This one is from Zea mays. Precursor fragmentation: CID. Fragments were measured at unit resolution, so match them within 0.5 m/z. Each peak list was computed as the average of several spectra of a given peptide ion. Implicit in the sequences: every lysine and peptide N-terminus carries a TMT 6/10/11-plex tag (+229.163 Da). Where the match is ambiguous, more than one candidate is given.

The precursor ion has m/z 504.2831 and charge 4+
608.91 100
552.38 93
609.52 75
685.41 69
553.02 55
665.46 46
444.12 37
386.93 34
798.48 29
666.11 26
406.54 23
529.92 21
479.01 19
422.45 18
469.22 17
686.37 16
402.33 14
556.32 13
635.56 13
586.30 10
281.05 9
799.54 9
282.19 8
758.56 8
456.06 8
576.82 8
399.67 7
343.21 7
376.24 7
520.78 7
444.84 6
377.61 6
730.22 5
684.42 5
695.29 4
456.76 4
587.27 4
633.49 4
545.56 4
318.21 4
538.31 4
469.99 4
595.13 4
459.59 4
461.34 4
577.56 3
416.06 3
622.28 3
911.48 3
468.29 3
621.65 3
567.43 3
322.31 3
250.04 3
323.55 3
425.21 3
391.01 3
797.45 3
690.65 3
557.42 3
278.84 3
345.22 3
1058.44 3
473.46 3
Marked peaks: 635.56: y5 | 386.93: y6^2 | 422.45: y7^2 | 479.01: y8^2 | 552.38: y9^2 | 608.91: y10^2 | 406.54: y10^3 | 665.46: y11^2 | 444.12: y11^3 | 758.56: y13^2 | 345.22: b1 | 402.33: b2 | 556.32: b4 | 685.41: b5 | 798.48: b6 | 529.92: b8^2 | 586.30: b9^2 | 557.42: b4 13C | 686.37: b5 13C | 799.54: b6 13C
Peptide call: DGPGELLM[Oxidation]LAHPLHLR
Conf.: 99%
Modified residues: oxidation on M8; Share of listed intensity explained: 62%; Order taken from the database: P12-R16